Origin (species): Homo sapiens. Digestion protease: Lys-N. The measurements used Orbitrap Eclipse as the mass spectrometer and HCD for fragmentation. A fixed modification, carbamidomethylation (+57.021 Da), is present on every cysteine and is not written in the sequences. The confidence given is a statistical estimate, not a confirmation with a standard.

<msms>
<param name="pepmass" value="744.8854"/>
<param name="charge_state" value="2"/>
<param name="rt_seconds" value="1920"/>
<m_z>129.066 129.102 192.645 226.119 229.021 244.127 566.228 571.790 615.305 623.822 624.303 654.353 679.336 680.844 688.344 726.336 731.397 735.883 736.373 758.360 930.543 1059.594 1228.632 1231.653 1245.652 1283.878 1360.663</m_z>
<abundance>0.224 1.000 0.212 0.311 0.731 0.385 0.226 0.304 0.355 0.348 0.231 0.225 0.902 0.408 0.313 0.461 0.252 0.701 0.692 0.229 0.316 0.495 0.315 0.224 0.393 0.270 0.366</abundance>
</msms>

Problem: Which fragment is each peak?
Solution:
ion	m/z
y6+	731.40
y8+	930.54
y9+	1059.59
y11+	1245.65
y12+	1360.66
y12++	680.84
b2+	244.13
b7+	758.36
b10++	571.79
b11++	615.31
b12++	679.34
y11-NH3+	1228.63
b2-H2O+	226.12
precursor-H2O++	735.88
precursor-NH3++	736.37

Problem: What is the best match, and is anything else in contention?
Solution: KDADEAKRVESQL (0.99)

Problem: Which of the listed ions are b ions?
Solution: b2, b7, b10, b11 and b12.

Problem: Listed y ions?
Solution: y6, y8, y9, y11 and y12.

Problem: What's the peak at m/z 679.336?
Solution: The identity of the m/z 679.336 peak is b12++: the first 12 residues (KDADEAKRVESQ), charge 2+.

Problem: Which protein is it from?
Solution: Aspartate aminotransferase, mitochondrial (GOT2, P00505), residues 296 to 308.